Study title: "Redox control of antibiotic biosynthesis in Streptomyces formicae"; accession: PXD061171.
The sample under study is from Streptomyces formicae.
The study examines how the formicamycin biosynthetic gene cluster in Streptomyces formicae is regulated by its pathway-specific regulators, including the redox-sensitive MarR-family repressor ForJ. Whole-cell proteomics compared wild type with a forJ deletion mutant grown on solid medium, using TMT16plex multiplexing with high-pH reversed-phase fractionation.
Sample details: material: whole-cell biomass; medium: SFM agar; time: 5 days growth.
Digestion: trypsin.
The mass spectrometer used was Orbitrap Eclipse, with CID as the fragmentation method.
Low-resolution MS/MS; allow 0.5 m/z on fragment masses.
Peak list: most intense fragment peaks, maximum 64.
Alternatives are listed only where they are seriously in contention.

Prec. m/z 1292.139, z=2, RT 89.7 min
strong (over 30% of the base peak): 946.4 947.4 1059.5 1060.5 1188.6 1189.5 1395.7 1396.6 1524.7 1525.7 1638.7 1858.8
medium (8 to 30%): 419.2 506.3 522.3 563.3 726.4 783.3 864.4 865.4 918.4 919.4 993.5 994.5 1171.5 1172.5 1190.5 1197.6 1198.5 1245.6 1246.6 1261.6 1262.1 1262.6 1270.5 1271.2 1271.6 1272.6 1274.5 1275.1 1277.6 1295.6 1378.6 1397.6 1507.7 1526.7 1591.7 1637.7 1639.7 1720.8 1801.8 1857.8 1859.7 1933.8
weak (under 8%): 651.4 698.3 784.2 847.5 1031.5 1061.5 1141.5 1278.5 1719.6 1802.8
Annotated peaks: 522.3 y4, 651.4 y5, 864.4 y7, 993.5 y8, 1197.6 y10, 1395.7 y12, 1524.7 y13, 1637.7 y14, 1857.8 y16, 419.2 b1, 506.3 b2, 563.3 b3, 726.4 b4, 783.3 b5, 946.4 b6, 1059.5 b7, 1188.6 b8, 1719.6 b13, 847.5 y7-NH3, 1277.6 y11-NH3, 1378.6 y12-NH3, 1507.7 y13-NH3, 1171.5 b8-NH3, 1272.6 b9-NH3, 918.4 a6, 1031.5 a7, 1261.6 a9, 784.2 b5 iso1, 865.4 y7 iso1, 947.4 b6 iso1, 1060.5 b7 iso1, 1172.5 b8-NH3 iso1, 1189.5 b8 iso1, 1278.5 y11-NH3 iso1
Proposed peptides:
1. (tmtpro)-NSGYGYIETPGFENVELFSR (0.99)
Modified residues: a TMTpro tag on the N-terminus
Elemental formula: C111[13C]7H172N26[15N]2O37
Monoisotopic mass: 2582.2614 Da
Bond coverage: 13 of 19
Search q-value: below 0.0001
Protein: Histidine--tRNA ligase (hisS, A0A291Q3K6)
Residues: 34-53
Observed mass: 2582.263 Da